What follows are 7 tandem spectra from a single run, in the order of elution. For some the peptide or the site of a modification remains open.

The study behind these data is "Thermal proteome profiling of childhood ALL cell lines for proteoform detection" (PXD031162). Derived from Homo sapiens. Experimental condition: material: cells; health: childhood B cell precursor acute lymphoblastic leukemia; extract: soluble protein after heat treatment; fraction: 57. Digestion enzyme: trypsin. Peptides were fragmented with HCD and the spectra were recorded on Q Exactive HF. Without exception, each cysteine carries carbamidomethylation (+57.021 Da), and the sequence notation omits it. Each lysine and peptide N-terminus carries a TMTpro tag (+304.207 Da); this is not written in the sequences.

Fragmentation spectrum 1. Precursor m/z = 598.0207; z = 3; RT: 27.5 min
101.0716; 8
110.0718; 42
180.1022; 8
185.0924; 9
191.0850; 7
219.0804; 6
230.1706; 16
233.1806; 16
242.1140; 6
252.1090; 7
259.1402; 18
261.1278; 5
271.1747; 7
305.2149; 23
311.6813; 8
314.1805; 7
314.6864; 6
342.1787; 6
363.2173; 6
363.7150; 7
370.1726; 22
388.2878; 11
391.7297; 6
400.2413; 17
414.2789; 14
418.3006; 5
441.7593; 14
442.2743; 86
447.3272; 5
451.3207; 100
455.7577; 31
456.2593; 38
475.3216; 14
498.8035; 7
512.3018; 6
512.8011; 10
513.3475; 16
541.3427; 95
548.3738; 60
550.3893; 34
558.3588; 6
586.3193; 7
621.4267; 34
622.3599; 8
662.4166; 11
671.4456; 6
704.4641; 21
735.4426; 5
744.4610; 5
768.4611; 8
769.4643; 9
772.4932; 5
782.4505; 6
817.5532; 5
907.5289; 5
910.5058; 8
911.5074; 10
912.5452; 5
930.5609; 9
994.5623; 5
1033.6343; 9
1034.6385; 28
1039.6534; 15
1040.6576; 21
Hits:
1. HVPSGQIM(+15.99)AVK via the M+1 peak [confident]
Bonds covered: 9 of 10
Organism: Homo sapiens
Precursor neutral mass: 1791.040 Da (M+1 peak)
Fragment matches: 451.3207 = y1 | 550.3893 = y2 | 621.4267 = y3 | 768.4611 = y4 | 442.2743 = b1 | 541.3427 = b2 | 271.1747 = b2(2+) | 363.2173 = b4(2+) | 782.4505 = b5 | 391.7297 = b5(2+) | 910.5058 = b6 | 455.7577 = b6(2+) | 512.3018 = b7(2+) | 704.4641 = y4-64 | 817.5532 = y5-64 | 414.2789 = a1 | 513.3475 = a2 | 185.0924 = internal PS | 191.0850 = internal M(+15.99)A-28 | 219.0804 = internal M(+15.99)A | 242.1140 = internal PSG | 261.1278 = internal IM(+15.99) | 370.1726 = internal PSGQ | 101.0716 = Imm-Q | 110.0718 = Imm-H | 305.2149 = intact tag | 456.2593 = b6(2+) M+1 | 512.8011 = b7(2+) M+1 | 769.4643 = y4 M+1 | 911.5074 = b6 M+1

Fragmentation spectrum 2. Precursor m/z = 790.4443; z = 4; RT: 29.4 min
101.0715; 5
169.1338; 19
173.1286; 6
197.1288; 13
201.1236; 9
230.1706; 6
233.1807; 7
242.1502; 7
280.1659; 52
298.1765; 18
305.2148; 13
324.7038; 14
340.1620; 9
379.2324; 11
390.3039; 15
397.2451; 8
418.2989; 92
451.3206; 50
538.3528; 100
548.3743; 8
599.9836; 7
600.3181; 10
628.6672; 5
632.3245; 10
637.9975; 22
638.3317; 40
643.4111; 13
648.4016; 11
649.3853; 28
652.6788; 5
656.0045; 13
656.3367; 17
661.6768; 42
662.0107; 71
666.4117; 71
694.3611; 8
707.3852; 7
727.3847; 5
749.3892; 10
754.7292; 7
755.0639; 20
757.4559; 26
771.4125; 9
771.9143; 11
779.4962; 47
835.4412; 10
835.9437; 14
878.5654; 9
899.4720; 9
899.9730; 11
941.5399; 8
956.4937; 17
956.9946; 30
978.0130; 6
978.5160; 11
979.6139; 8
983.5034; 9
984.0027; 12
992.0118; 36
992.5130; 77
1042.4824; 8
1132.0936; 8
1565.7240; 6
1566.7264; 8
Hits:
1. IPQNPSPHTHQQQNAPVTVIQSK via the M+1 peak [confident]
Bonds covered: 16 of 22
Organism: Homo sapiens
Precursor neutral mass: 3157.748 Da (M+1 peak)
Fragment matches: 451.3206 = y1 | 538.3528 = y2 | 666.4117 = y3 | 779.4962 = y4 | 878.5654 = y5 | 979.6139 = y6 | 418.2989 = b1 | 643.4111 = b3 | 757.4559 = b4 | 941.5399 = b6 | 707.3852 = b10(2+) | 771.4125 = b11(2+) | 835.4412 = b12(2+) | 899.4720 = b13(2+) | 599.9836 = b13(3+) | 956.4937 = b14(2+) | 637.9975 = b14(3+) | 992.0118 = b15(2+) | 661.6768 = b15(3+) | 648.4016 = y3-18 | 649.3853 = y3-17 | 324.7038 = y3-18(2+) | 983.5034 = b15-17(2+) | 1132.0936 = b18-17(2+) | 390.3039 = a1 | 169.1338 = internal PV-28 | 173.1286 = internal VT-28 | 197.1288 = internal PV | 201.1236 = internal VT | 242.1502 = internal IQ | 280.1659 = internal PVT-18 | 298.1765 = internal PVT | 340.1620 = internal PQN | 397.2451 = internal PVTV | 101.0715 = Imm-Q | 305.2148 = intact tag | 600.3181 = b13(3+) M+1 | 638.3317 = b14(3+) M+1 | 662.0107 = b15(3+) M+1 | 771.9143 = b11(2+) M+1 | 835.9437 = b12(2+) M+1 | 899.9730 = b13(2+) M+1 | 956.9946 = b14(2+) M+1 | 984.0027 = b15-17(2+) M+1 | 992.5130 = b15(2+) M+1

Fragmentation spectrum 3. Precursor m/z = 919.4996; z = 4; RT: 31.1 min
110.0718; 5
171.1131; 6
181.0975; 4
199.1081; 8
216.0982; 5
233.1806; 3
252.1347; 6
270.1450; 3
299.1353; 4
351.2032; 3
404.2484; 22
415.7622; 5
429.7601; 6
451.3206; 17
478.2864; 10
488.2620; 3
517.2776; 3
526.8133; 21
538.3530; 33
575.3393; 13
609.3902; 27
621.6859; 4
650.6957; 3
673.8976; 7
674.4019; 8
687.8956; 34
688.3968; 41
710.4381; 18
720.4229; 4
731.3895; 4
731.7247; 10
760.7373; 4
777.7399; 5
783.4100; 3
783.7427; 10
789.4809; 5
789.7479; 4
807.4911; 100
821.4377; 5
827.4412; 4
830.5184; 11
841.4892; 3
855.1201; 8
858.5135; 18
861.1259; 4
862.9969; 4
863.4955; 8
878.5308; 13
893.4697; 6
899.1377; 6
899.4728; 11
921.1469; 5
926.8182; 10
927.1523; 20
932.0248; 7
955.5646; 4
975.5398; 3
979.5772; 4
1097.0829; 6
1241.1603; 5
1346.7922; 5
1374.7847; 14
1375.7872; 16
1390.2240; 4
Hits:
1. NRPSVPPPPQPPGVHSAGDSSLTNTAPTASK via the M+2 peak [probable]
Bonds covered: 15 of 30
Organism: Homo sapiens
Precursor neutral mass: 3673.969 Da (M+2 peak)
Fragment matches: 451.3206 = y1 | 538.3530 = y2 | 609.3902 = y3 | 710.4381 = y4 | 807.4911 = y5 | 404.2484 = y5(2+) | 878.5308 = y6 | 979.5772 = y7 | 827.4412 = y14(2+) | 858.5135 = b5 | 429.7601 = b5(2+) | 955.5646 = b6 | 478.2864 = b6(2+) | 526.8133 = b7(2+) | 575.3393 = b8(2+) | 1374.7847 = b10 | 687.8956 = b10(2+) | 862.9969 = b14(2+) | 731.3895 = b19(3+) | 789.4809 = y5-18 | 841.4892 = b5-17 | 830.5184 = a5 | 1346.7922 = a10 | 171.1131 = internal PT-28 | 181.0975 = internal PT-18 | 199.1081 = internal PT | 216.0982 = internal TN | 252.1347 = internal PPG | 270.1450 = internal TAP | 351.2032 = internal PPGV | 488.2620 = internal PPGVH | 517.2776 = internal PPPPQ | 110.0718 = Imm-H | 688.3968 = b10(2+) M+1 | 731.7247 = b19(3+) M+1 | 863.4955 = b14(2+) M+1 | 1375.7872 = b10 M+1

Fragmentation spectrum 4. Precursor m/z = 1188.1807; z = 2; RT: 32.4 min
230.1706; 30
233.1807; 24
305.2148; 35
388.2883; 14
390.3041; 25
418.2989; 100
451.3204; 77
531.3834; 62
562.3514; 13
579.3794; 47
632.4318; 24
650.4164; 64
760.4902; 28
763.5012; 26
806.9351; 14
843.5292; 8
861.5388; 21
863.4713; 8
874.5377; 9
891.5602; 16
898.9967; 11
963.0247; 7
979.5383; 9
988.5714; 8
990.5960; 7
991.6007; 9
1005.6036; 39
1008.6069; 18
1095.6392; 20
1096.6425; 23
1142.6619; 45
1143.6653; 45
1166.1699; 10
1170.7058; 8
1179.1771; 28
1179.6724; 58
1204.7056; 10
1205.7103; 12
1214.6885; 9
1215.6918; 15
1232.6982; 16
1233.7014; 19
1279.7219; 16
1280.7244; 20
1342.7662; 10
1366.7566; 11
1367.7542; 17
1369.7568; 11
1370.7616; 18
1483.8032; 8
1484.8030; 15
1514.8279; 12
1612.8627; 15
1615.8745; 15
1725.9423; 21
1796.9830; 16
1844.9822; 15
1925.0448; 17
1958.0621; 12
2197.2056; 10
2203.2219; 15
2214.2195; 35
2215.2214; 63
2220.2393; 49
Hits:
1. LITQTFSHHN(+0.98)QLAQK [likely]
2. LITQTFSHHNQLAQK via the M+1 peak [unlikely]
Either deamidation, or the instrument picked a heavier isotope.
Organism: Homo sapiens
Precursor neutral mass: 2374.347 Da
Fragment matches, taking the likeliest candidate: 451.3204 = y1 | 579.3794 = y2 | 650.4164 = y3 | 763.5012 = y4 | 891.5602 = y5 | 1143.6653 = y7 | 1280.7244 = y8 | 1367.7542 = y9 | 1514.8279 = y10 | 1615.8745 = y11 | 1844.9822 = y13 | 1958.0621 = y14 | 979.5383 = y14(2+) | 418.2989 = b1 | 531.3834 = b2 | 632.4318 = b3 | 760.4902 = b4 | 861.5388 = b5 | 1008.6069 = b6 | 1095.6392 = b7 | 1232.6982 = b8 | 1369.7568 = b9 | 1484.8030 = b10 | 1612.8627 = b11 | 806.9351 = b11(2+) | 1725.9423 = b12 | 863.4713 = b12(2+) | 1796.9830 = b13 | 898.9967 = b13(2+) | 1925.0448 = b14 | 963.0247 = b14(2+) | 562.3514 = y2-17 | 874.5377 = y5-17 | 843.5292 = b5-18 | 990.5960 = b6-18 | 991.6007 = b6-17 | 1214.6885 = b8-18 | 1215.6918 = b8-17 | 390.3041 = a1 | 1204.7056 = a8 | 1179.1771 = p-18(2+) | 1179.6724 = p-17(2+) | 305.2148 = intact tag | 1096.6425 = b7 M+1 | 1205.7103 = a8 M+1 | 1233.7014 = b8 M+1

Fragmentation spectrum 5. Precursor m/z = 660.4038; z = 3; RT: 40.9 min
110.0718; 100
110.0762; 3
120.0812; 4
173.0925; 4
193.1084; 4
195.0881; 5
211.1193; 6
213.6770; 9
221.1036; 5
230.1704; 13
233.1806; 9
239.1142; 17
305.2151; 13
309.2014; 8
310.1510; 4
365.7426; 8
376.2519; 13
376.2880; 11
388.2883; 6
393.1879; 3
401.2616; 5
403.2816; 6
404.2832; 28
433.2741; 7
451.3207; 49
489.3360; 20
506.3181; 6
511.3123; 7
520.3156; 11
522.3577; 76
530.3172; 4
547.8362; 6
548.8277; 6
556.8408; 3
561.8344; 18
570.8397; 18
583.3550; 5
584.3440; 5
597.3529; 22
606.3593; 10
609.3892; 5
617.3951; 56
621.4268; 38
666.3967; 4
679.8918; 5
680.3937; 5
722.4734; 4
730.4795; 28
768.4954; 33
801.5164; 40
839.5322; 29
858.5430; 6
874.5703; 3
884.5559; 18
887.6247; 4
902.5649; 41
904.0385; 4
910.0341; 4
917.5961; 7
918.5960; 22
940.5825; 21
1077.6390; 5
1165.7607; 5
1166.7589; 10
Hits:
1. ALQIATHTAFVAK [confident]
Mass error: +1.8 ppm
Bonds covered: 12 of 12
Organism: Homo sapiens
Precursor neutral mass: 1978.190 Da
Fragment matches: 451.3207 = y1 | 522.3577 = y2 | 621.4268 = y3 | 768.4954 = y4 | 839.5322 = y5 | 940.5825 = y6 | 1077.6390 = y7 | 376.2519 = b1 | 489.3360 = b2 | 617.3951 = b3 | 730.4795 = b4 | 801.5164 = b5 | 902.5649 = b6 | 520.3156 = b7(2+) | 570.8397 = b8(2+) | 606.3593 = b9(2+) | 679.8918 = b10(2+) | 530.3172 = y7-18(2+) | 884.5559 = b6-18 | 511.3123 = b7-18(2+) | 561.8344 = b8-18(2+) | 597.3529 = b9-18(2+) | 874.5703 = a6 | 173.0925 = internal AT | 211.1193 = internal TH-28 | 221.1036 = internal TH-18 | 239.1142 = internal TH | 310.1510 = internal ATH | 110.0718 = Imm-H | 120.0812 = Imm-F | 305.2151 = intact tag | 680.3937 = b10(2+) M+1

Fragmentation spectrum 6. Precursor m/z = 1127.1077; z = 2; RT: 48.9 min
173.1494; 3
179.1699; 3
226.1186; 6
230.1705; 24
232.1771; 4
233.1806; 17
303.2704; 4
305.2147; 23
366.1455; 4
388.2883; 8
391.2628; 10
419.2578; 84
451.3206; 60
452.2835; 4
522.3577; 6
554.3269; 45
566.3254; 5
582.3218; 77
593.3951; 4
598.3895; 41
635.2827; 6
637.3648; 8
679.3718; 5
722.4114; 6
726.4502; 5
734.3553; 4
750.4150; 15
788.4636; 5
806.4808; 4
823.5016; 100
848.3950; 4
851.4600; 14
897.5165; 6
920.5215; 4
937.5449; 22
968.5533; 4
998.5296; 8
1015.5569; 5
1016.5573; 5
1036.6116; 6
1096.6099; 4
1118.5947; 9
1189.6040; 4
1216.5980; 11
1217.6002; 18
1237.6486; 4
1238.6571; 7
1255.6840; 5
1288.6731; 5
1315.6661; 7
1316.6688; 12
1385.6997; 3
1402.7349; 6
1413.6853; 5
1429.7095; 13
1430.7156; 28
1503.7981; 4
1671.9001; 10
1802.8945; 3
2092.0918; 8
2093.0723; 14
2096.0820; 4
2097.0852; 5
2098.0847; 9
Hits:
1. FNALFAQGNYSE(+14.02)AAK [likely]
Precursor neutral mass: 2252.201 Da
Fragment matches: 451.3206 = y1 | 522.3577 = y2 | 593.3951 = y3 | 452.2835 = b1 | 566.3254 = b2 | 637.3648 = b3 | 897.5165 = b5 | 968.5533 = b6 | 1096.6099 = b7 | 1802.8945 = b14 | 1118.5947 = p-17(2+) | 305.2147 = intact tag

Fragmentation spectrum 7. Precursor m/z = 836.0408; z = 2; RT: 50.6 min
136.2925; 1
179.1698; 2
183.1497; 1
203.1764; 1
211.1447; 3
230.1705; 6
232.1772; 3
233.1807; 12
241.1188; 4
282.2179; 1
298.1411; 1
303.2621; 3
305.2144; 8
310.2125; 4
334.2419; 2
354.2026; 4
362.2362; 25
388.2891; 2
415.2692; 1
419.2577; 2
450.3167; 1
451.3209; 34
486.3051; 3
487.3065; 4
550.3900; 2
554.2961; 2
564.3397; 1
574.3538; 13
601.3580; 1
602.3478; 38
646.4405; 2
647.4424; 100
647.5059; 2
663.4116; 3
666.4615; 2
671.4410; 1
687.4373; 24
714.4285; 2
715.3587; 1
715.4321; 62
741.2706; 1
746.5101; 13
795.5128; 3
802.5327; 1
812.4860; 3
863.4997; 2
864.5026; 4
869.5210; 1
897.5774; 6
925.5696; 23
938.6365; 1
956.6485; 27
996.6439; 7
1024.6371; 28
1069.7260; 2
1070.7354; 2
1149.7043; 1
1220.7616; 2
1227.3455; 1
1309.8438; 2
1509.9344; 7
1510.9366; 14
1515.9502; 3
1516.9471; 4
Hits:
1. GPE(+14.02)LPLVPVK [probable]
Mass error: +2.6 ppm
Bonds covered: 8 of 9
Organism: Homo sapiens
Precursor neutral mass: 1670.067 Da
Fragment matches: 451.3209 = y1 | 550.3900 = y2 | 647.4424 = y3 | 746.5101 = y4 | 956.6485 = y6 | 1069.7260 = y7 | 1309.8438 = y9 | 362.2362 = b1 | 602.3478 = b3 | 715.4321 = b4 | 812.4860 = b5 | 925.5696 = b6 | 1024.6371 = b7 | 1220.7616 = b9 | 334.2419 = a1 | 574.3538 = a3 | 687.4373 = a4 | 897.5774 = a6 | 996.6439 = a7 | 183.1497 = internal LP-28 | 211.1447 = internal LP | 241.1188 = internal PE(+14.02) | 310.2125 = internal PLV | 354.2026 = internal PE(+14.02)L | 564.3397 = internal PE(+14.02)LPL | 663.4116 = internal PE(+14.02)LPLV | 305.2144 = intact tag | 1070.7354 = y7 M+1